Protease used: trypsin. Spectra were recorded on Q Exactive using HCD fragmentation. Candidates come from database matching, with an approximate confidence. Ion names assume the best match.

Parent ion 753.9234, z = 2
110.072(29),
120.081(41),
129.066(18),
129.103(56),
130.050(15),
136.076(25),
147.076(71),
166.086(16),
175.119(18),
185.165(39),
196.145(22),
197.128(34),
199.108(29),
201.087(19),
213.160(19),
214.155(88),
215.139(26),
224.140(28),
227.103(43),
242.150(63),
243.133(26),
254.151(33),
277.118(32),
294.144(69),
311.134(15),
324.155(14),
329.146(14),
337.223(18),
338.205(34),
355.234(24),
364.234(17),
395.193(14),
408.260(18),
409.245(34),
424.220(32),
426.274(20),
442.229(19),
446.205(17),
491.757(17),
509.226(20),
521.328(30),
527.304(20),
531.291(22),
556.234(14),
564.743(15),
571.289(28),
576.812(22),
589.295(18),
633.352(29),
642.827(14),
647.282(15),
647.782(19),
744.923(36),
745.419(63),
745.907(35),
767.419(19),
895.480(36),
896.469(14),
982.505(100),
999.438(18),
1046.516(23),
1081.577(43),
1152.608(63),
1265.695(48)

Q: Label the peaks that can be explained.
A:
imm H: 110.07
int(GA): 129.07
y1: 175.12
a2: 214.16
int(EL-CO): 215.14
b2-H2O: 224.14
b2: 242.15
int(EL): 243.13
b3-H2O: 337.22
b3-NH3: 338.21
b3: 355.23
b4-H2O: 408.26
b4-NH3: 409.25
b4: 426.27
y9²⁺: 491.76
y4: 531.29
y11²⁺: 576.81
y12²⁺: 633.35
prec-H2O²⁺: 744.92
prec-NH3²⁺: 745.42
y6: 767.42
y8: 895.48
y9: 982.51
y10: 1081.58
y11: 1152.61
y12: 1265.70

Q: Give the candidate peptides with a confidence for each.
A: QIIAVSGAHVELNR
Match confidence: 0.99